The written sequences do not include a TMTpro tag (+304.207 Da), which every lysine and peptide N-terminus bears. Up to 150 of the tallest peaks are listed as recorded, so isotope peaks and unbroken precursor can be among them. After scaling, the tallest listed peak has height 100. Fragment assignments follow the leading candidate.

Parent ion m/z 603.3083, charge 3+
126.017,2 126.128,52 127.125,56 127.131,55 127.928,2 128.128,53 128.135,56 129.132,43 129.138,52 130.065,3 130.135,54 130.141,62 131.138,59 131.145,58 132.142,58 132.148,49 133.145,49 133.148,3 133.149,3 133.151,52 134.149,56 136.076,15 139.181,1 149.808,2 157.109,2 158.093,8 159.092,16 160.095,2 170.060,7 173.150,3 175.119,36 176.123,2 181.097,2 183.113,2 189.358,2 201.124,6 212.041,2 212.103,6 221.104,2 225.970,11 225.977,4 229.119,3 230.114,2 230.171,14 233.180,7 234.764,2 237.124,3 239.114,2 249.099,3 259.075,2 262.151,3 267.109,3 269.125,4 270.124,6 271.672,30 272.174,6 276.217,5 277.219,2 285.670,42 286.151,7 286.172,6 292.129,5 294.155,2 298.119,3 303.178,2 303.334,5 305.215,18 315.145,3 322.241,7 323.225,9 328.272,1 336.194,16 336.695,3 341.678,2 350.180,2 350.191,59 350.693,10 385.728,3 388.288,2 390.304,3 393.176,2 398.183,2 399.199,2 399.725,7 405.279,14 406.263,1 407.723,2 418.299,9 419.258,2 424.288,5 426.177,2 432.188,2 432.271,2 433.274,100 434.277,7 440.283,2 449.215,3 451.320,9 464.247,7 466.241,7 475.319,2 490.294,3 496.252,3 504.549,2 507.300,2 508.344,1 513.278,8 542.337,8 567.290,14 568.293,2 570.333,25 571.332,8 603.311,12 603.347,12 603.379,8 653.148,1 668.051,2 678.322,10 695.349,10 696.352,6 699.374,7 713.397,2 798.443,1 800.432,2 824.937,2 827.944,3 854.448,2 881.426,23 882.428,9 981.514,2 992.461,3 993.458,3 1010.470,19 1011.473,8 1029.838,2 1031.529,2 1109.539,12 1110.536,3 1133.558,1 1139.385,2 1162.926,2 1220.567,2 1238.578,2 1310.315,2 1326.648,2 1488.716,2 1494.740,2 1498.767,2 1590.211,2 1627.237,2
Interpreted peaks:
126.128 → tag reporter
127.125 → tag reporter
127.131 → tag reporter
128.128 → tag reporter
128.135 → tag reporter
129.132 → tag reporter
129.138 → tag reporter
130.135 → tag reporter
130.141 → tag reporter
131.138 → tag reporter
131.145 → tag reporter
132.142 → tag reporter
132.148 → tag reporter
133.145 → tag reporter
133.148 → tag reporter
133.149 → tag reporter
133.151 → tag reporter
134.149 → tag reporter
136.076 → imm Y
157.109 → y(1)-H2O
158.093 → y(1)-NH3
159.092 → imm W
160.095 → imm W iso1
175.119 → y(1)
176.123 → y(1) iso1
201.124 → EV-CO internal
212.103 → QT-H2O internal
229.119 → EV internal
230.114 → QT internal
239.114 → HE-CO internal
249.099 → HE-H2O internal
267.109 → HE internal
285.670 → b(2)²⁺
286.151 → y(2)-NH3
286.172 → b(2)²⁺ iso1
292.129 → YQ internal
303.178 → y(2)
305.215 → intact tag
315.145 → WQ internal
341.678 → b(3)-NH3²⁺
350.191 → b(3)²⁺
350.693 → b(3)²⁺ iso1
393.176 → QTY internal
399.725 → b(4)²⁺
405.279 → a(1)
433.274 → b(1)
434.277 → b(1) iso1
449.215 → y(3)-NH3
464.247 → b(5)²⁺
466.241 → y(3)
542.337 → a(2)
567.290 → y(4)
568.293 → y(4) iso1
570.333 → b(2)
571.332 → b(2) iso1
603.311 → prec³⁺
678.322 → y(5)-NH3
695.349 → y(5)
696.352 → y(5) iso1
699.374 → b(3)
798.443 → b(4)
881.426 → y(6)
882.428 → y(6) iso1
992.461 → y(7)-H2O
993.458 → y(7)-H2O iso1
1010.470 → y(7)
1011.473 → y(7) iso1
1109.539 → y(8)
1110.536 → y(8) iso1
1220.567 → y(9)-H2O
1238.578 → y(9)
1488.716 → b(9)-NH3
Shortlist: {"QHEVEWQTYQR": "99%"}
Modifications: only the fixed ones | Calculated mass: 1806.8974 Da | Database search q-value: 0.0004 | Observed mass: 1806.903 Da | Order not shown by the fragments: none

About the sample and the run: The material is from Rattus norvegicus. Digestion protease: trypsin. Note that the data were acquired on Orbitrap Fusion with HCD fragmentation.